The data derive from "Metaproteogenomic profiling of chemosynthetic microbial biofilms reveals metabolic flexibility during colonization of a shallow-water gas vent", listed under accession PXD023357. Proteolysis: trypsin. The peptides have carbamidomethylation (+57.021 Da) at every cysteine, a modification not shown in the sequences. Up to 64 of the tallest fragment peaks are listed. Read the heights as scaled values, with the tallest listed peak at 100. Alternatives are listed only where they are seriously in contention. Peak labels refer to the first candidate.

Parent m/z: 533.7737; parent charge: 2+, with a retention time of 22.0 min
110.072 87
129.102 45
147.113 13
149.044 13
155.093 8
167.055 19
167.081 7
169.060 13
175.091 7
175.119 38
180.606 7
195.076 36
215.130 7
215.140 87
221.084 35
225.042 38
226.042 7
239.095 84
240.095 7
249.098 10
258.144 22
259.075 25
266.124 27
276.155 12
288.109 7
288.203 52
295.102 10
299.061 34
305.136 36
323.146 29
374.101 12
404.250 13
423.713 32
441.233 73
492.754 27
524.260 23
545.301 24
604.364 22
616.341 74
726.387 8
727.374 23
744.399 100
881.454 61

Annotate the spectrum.
110.072 Imm-H | 169.060 b2-17 | 175.119 y1 | 266.124 internal QH | 288.203 y2 | 305.136 b3-18 | 323.146 b3 | 441.233 y7^2+ | 545.301 y4 | 616.341 y5 | 726.387 y6-18 | 727.374 y6-17 | 744.399 y6 | 881.454 y7

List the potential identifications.
GQHQAQELR 99%

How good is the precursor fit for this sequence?
Theoretical m/z 533.7731; mass error +1.2 ppm.

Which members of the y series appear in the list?
y1, y2, y4, y5, y6 and y7.

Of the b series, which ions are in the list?
b3.